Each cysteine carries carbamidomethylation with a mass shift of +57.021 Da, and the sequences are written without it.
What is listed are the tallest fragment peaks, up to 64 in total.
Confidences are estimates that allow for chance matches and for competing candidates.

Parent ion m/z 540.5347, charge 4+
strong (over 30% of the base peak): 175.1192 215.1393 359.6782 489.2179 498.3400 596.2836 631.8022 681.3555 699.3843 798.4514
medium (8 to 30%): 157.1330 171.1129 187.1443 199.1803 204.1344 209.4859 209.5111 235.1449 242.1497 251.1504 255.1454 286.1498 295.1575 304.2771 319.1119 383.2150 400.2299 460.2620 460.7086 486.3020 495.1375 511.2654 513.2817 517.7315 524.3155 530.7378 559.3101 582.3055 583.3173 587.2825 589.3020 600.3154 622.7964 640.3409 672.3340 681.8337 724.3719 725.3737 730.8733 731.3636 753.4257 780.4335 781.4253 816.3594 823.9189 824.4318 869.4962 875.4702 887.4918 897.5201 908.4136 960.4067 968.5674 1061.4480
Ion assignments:
- 171.1129: VA internal
- 175.1192: y1
- 187.1443: LT-CO internal
- 215.1393: LT internal
- 235.1449: a2
- 251.1504: LH internal
- 286.1498: y2-H2O
- 295.1575: y4²⁺
- 359.6782: y5²⁺
- 460.2620: y3
- 460.7086: y7²⁺
- 489.2179: y8²⁺
- 513.2817: b4
- 530.7378: y9-H2O²⁺
- 582.3055: b5-H2O
- 587.2825: y10-H2O²⁺
- 589.3020: y4
- 596.2836: y10²⁺
- 600.3154: b5
- 622.7964: y11-H2O²⁺
- 631.8022: y11²⁺
- 672.3340: y12-H2O²⁺
- 699.3843: b6
- 730.8733: y13²⁺
- 780.4335: b7-H2O
- 798.4514: b7
- 823.9189: y15²⁺
- 897.5201: b8
- 960.4067: y8-NH3
- 968.5674: b9
- 1061.4480: y9-NH3
First choice: VYLHSVVVALTGSDEERER
Conf.: 0.99
Precursor mass error: +3.6 ppm; Intensity explained: 61%; Backbone bonds with an ion: 12 of 18; From protein: Peptidase M16 inactive domain-containing protein (TGGT1_214490, S7W5N7); Precursor neutral mass: 2158.110 Da; Order taken from the database: V1-H4, L10-T11, S13-D14, R17-E18

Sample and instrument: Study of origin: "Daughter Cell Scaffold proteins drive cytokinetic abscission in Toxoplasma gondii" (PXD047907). Sample: Toxoplasma gondii GT1. Experimental condition: material: tachyzoites. The peptides result from digestion with trypsin. The spectra were recorded on Q Exactive.